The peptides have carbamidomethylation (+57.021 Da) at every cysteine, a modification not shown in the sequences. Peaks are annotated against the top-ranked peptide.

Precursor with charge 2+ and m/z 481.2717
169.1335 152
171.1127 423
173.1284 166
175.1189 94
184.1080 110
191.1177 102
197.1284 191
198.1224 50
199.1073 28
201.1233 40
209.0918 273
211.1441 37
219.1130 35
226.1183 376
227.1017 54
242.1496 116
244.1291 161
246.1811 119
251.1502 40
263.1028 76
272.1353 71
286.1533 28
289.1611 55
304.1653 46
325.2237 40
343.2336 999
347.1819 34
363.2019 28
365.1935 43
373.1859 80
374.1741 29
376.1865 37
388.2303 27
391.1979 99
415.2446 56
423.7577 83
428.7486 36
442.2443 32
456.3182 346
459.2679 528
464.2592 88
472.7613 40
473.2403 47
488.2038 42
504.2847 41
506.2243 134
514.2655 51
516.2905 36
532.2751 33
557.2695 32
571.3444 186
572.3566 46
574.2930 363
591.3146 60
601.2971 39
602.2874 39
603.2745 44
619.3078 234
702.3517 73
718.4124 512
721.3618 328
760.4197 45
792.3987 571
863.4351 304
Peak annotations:
246.1811 y2+
343.2336 y3+
456.3182 y4+
571.3444 y5+
718.4124 y6+
423.7577 y7++
244.1291 b2+
391.1979 b3+
506.2243 b4+
619.3078 b5+
325.2237 y3-H2O+
415.2446 y7-NH3++
226.1183 b2-H2O+
227.1017 b2-NH3+
373.1859 b3-H2O+
374.1741 b3-NH3+
601.2971 b5-H2O+
602.2874 b5-NH3+
363.2019 a3+
591.3146 a5+
472.7613 p-NH3++
169.1335 internal PV-CO
197.1284 internal PV
211.1441 internal IP
263.1028 internal FD
376.1865 internal FDI
473.2403 internal FDIP
504.2847 internal KFDI
Peptide call: DKFDIPVK
Confidence in the match: secure
Modifications: none
Formula: C45H72N10O13
Error: +0.8 ppm
Cleavages seen: 6 of 7
Order not shown by the fragments: V7-K8
Another precursor seems to contribute: HLNVFEGEQVNR/3 at m/z 481.24, with y1+ 175.1189, b2+ 251.1502, y2+ 289.1611, b3+ 365.1935, y3+ 388.2303, b4+ 464.2592, y4+ 516.2905, y6+ 702.3517

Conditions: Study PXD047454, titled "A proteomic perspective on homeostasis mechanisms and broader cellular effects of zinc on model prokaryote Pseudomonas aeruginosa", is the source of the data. The specimen is from Pseudomonas aeruginosa PAO1. The proteins were cleaved with trypsin. The instrument was Q Exactive.